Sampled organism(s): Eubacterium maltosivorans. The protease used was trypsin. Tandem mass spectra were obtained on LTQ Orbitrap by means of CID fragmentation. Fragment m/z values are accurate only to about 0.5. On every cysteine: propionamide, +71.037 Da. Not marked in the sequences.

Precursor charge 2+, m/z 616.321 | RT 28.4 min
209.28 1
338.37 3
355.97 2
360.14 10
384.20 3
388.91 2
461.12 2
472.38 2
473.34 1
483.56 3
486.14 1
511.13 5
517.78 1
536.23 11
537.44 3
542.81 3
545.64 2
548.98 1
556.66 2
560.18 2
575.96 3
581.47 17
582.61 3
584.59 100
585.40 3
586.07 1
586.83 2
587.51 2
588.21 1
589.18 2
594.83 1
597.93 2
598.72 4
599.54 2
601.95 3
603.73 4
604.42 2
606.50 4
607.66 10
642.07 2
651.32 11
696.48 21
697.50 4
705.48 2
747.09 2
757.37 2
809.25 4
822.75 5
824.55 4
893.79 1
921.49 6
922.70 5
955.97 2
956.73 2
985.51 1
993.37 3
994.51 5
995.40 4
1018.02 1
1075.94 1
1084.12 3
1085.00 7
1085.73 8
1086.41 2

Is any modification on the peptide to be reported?
Yes. Modification(s): oxidation on M8.

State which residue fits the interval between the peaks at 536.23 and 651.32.
The gap equals 115.09 and corresponds to aspartate (D), which has a residue mass of 115.03.

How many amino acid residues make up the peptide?
A total of 10 residues.

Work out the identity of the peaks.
{"536.23": "y4", "651.32": "y5 +D", "581.47": "b5", "696.48": "b6 +D", "1085.73": "b9 +IM[Oxidation]E", "607.66": "p-H2O++", "582.61": "b5 M+1", "697.50": "b6 M+1"}

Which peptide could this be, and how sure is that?
RLPVDDIM[Oxidation]EK, 98%